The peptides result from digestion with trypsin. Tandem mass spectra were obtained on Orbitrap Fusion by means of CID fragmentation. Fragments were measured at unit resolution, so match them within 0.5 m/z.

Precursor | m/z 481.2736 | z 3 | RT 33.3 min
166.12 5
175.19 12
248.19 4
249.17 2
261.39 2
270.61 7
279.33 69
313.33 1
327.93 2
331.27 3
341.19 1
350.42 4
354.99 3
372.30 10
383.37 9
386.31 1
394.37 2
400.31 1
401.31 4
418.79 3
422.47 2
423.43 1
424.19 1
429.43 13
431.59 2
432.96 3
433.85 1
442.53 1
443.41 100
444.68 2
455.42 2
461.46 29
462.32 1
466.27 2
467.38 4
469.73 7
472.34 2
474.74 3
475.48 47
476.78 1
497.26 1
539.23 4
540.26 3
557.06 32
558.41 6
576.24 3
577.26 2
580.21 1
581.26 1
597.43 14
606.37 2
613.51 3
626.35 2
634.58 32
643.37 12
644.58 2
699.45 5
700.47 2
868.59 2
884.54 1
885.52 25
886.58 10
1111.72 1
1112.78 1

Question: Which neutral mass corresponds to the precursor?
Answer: Neutral mass = 3 × (m/z − 1.00728) = 1440.799 Da.

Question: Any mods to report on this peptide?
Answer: Yes, record a TMT 6/10/11-plex tag on the N-terminus.

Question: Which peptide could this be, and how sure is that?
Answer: [TMT6plex]-RLAEADPERR
Match confidence: 98%

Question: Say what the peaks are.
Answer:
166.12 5 y2++
175.19 12 y1
248.19 4 ?
249.17 2 ?
261.39 2 ?
270.61 7 ?
279.33 69 y4++
313.33 1 ?
327.93 2 ?
331.27 3 y2
341.19 1 ?
350.42 4 b4++
354.99 3 ?
372.30 10 y6++
383.37 9 ?
386.31 1 ?
394.37 2 ?
400.31 1 ?
401.31 4 ?
418.79 3 ?
422.47 2 ?
423.43 1 ?
424.19 1 ?
429.43 13 ?
431.59 2 ?
432.96 3 ?
433.85 1 ?
442.53 1 ?
443.41 100 b6++
444.68 2 ?
455.42 2 ?
461.46 29 ?
462.32 1 ?
466.27 2 ?
467.38 4 ?
469.73 7 ?
472.34 2 y8++
474.74 3 ?
475.48 47 parent-H2O+++
476.78 1 ?
497.26 1 ?
539.23 4 y4-H2O
540.26 3 ?
557.06 32 ?
558.41 6 ?
576.24 3 ?
577.26 2 ?
580.21 1 ?
581.26 1 ?
597.43 14 ?
606.37 2 ?
613.51 3 ?
626.35 2 ?
634.58 32 b9++
643.37 12 ?
644.58 2 ?
699.45 5 b4
700.47 2 b4 isotope
868.59 2 ?
884.54 1 ?
885.52 25 b6
886.58 10 b6 isotope
1111.72 1 ?
1112.78 1 ?

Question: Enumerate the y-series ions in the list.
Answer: y1, y2, y4, y6 and y8.

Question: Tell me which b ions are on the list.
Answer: b4, b6 and b9.

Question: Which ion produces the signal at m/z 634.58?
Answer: The ion b9++ accounts for m/z 634.58: the first 9 residues (RLAEADPER), charge 2+.